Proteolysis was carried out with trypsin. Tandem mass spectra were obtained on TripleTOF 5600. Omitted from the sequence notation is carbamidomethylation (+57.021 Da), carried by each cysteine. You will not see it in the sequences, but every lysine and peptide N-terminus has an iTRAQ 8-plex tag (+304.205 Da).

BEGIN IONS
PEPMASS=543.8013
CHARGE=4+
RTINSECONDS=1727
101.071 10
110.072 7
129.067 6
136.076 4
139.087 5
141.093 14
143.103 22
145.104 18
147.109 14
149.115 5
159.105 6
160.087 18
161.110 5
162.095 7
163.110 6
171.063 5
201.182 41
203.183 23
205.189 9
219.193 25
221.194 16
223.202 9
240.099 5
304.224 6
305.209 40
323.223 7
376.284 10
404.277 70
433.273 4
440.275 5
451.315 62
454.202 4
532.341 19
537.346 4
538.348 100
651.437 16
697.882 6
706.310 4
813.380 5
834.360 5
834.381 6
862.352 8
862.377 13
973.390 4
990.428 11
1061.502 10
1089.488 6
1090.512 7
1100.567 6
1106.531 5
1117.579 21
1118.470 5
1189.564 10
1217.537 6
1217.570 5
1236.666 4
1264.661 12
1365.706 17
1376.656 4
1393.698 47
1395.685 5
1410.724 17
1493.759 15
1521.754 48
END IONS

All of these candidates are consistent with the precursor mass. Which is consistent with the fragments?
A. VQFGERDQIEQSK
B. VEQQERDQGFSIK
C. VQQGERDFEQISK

Select C (VQQGERDFEQISK). Ion types: b and y; matched: 6 for A, 4 for B and 9 for C.

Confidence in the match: very high
Assignments:
101.071,imm. Q
305.209,intact tag
376.284,a1
404.277,b1
451.315,y1
532.341,b2
538.348,y2
651.437,y3
1100.567,b7-NH3
1117.579,b7
1236.666,a8
1264.661,b8
1365.706,a9
1376.656,b9-NH3
1393.698,b9
1493.759,a10
1521.754,b10